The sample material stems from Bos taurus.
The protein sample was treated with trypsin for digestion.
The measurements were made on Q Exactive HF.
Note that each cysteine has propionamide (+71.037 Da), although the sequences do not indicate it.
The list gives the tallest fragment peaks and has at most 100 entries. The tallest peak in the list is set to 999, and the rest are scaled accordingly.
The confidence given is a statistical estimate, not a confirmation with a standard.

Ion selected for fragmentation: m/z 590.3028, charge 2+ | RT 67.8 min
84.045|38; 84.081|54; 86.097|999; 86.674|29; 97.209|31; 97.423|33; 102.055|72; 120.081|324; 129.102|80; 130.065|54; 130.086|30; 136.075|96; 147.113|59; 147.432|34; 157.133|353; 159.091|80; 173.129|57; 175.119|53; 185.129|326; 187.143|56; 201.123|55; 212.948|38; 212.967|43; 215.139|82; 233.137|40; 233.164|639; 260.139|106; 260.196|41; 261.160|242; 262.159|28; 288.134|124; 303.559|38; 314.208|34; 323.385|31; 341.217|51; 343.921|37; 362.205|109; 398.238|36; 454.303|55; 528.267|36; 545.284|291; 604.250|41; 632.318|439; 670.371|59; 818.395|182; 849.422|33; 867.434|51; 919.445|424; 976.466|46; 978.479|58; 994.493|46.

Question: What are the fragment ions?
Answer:
- 86.097: Imm-L/I
- 120.081: Imm-F
- 159.091: Imm-W
- 175.119: y1+
- 187.143: internal IT-CO
- 215.139: internal IT
- 233.164: a2+
- 260.139: internal TW-CO
- 261.160: b2+
- 288.134: internal TW
- 362.205: b3+
- 545.284: y4+
- 632.318: y5+
- 818.395: y6+
- 919.445: y7+

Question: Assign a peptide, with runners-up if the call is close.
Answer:
1. FITWSPVCR: 99%

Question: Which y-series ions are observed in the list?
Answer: y1, y4, y5, y6 and y7.

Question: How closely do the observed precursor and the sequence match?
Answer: Taking 590.3026 as the calculated m/z, the error equals +0.3 ppm.

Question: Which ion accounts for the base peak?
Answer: Ion Imm-L/I is the peak at m/z 86.097: the immonium ion of leucine or isoleucine.

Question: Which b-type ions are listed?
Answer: b2 and b3.